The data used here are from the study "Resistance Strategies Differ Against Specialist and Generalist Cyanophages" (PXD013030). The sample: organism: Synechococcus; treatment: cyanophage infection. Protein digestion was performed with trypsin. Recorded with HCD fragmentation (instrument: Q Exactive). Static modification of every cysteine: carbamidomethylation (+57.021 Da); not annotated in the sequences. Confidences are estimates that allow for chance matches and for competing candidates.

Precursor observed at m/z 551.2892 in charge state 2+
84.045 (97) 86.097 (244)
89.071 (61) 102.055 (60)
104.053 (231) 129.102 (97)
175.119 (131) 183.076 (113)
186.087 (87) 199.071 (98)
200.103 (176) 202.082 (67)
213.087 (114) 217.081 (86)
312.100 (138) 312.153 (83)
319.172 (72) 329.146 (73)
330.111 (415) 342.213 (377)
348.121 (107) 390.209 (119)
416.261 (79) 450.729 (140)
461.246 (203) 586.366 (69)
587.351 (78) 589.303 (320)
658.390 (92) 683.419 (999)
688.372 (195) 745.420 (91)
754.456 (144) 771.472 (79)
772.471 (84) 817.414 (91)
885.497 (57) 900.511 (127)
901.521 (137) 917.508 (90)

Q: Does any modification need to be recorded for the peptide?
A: The answer is no.

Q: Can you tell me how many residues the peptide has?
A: The peptide has 10 residues.

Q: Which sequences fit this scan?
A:
- ESMAPGIIQR (99%)

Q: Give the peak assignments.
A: immonium E-H2O 84.045, immonium L/I 86.097, a1 102.055, immonium M 104.053, y1 175.119, b2-H2O 199.071, b2 217.081, b3-H2O 330.111, y6++ 342.213, b3 348.121, y3 416.261, y5 586.366, y6 683.419, y7 754.456, y8 885.497

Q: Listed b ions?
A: b2 and b3.